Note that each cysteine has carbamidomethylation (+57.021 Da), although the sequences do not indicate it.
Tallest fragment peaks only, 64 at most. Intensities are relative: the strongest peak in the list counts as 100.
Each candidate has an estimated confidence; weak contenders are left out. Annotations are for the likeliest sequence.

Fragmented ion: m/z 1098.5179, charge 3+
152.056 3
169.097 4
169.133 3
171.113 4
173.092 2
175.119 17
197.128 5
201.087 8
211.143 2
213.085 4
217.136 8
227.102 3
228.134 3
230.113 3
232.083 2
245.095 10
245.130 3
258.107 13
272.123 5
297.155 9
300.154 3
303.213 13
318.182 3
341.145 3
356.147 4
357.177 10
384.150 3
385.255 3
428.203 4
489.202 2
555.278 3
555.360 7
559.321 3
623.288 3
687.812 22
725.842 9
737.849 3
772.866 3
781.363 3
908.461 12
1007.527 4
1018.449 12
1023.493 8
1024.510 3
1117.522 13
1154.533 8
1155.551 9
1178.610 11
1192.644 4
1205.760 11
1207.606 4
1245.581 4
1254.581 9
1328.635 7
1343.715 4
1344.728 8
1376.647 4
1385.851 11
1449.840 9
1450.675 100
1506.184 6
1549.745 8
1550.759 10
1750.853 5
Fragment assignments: y1 +R 175.119, y5 559.321, y8 +FMA 908.461, y9 +D 1023.493, y10 +M 1154.533, y13 +PAQ 1450.675, y13^2 725.842, y14 +V 1549.745, b2 +ML 245.130, b4 +DE 489.202, b10 1018.449, b11 +V 1117.522, b12 +Q 1245.581, b12^2 623.288, b13^2 +E 687.812, b15^2 +VA 772.866, a2 217.136, int. PA 169.097, int. VP-CO 169.133, int. AV 171.113, int. AE-CO 173.092, int. VP 197.128, int. AE 201.087, int. VQ 228.134, int. SAA 230.113, int. QE 258.107, int. AAE 272.123, int. PAQ 297.155, int. EVA 300.154, int. VQE 357.177, y14 isotope 1550.759
Peptide matches:
1. MLDEKGDSAAVQEVAAEVPAQMDFMAAALER 90%
Modifications: none
Formula: C139H225N37O49S3
Matched intensity: 64%
Precursor neutral mass: 3292.532 Da
Order taken from the database: M1-L2, D3-E4, K5-A10, V14-A15, A16-E17, P19-Q21, F24-A26, A27-E30

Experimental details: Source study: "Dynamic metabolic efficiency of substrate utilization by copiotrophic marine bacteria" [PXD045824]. The study's record names Alteromonas macleodii and Ruegeria pomeroyi DSS-3. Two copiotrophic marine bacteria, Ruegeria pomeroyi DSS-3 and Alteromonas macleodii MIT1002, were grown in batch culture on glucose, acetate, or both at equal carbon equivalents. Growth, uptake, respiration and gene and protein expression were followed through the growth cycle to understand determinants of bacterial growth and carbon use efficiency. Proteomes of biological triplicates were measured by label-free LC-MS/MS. Experimental condition: strain: DSS-3; material: cells; medium: glucose + acetate. Protein cleavage by trypsin. Instrument used: Orbitrap Fusion.